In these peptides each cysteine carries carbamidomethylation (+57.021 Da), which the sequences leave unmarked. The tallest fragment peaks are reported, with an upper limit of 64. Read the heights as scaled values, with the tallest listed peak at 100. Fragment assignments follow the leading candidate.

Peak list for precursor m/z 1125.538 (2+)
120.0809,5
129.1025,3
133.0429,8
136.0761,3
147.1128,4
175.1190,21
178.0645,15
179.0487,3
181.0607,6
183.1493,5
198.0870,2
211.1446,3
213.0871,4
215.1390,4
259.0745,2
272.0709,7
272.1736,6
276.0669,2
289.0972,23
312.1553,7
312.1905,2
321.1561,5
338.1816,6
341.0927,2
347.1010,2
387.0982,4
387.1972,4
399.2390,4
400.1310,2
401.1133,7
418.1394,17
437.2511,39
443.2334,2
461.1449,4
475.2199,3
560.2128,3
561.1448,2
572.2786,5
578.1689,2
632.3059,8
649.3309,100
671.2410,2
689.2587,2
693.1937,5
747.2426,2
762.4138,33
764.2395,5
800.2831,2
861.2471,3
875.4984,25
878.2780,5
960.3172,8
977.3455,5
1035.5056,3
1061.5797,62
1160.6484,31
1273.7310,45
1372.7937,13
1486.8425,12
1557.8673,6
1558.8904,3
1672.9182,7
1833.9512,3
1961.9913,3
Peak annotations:
mz,ion
175.12,y1 +R
338.18,y2 +Y
437.25,y3 +V
649.33,y5 +PD
762.41,y6 +I
875.50,y7 +L
1061.58,y8 +W
1160.65,y9 +V
1273.73,y10 +L
1372.79,y11 +V
1486.84,y12 +N
1557.87,y13 +A
1672.92,y14 +D
1961.99,y16 +EC
289.10,b2 +CQ
418.14,b3 +E
578.17,b4 +C
693.19,b5 +D
764.24,b6 +A
878.28,b7 +N
977.35,b8 +V
321.16,y2-NH3
632.31,y5-NH3
272.07,b2-NH3
400.13,b3-H2O
401.11,b3-NH3
561.14,b4-NH3
861.25,b7-NH3
960.32,b8-NH3
133.04,a1
183.15,internal-IP-CO
211.14,internal-IP
213.09,internal-PD
276.07,internal-CD
312.16,internal-PDV
347.10,internal-CDA
399.24,internal-LVW
461.14,internal-CDAN
475.22,internal-PDVY
136.08,Imm-Y
Candidate: CQECDANVLVWLIPDVYR, 99%
Modified residues: only the fixed ones; Elemental formula: C99H152N26O30S2; Share of listed intensity explained: 86%; Backbone bonds with an ion: 15 of 17; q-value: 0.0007; Neutral mass: 2249.061 Da

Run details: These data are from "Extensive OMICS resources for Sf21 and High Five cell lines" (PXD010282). Species listed for the study: Spodoptera frugiperda and Trichoplusia ni. The digestion used trypsin. Peaks come from MaxQuant's processed lists, in which most multiply charged fragments are given as 1+.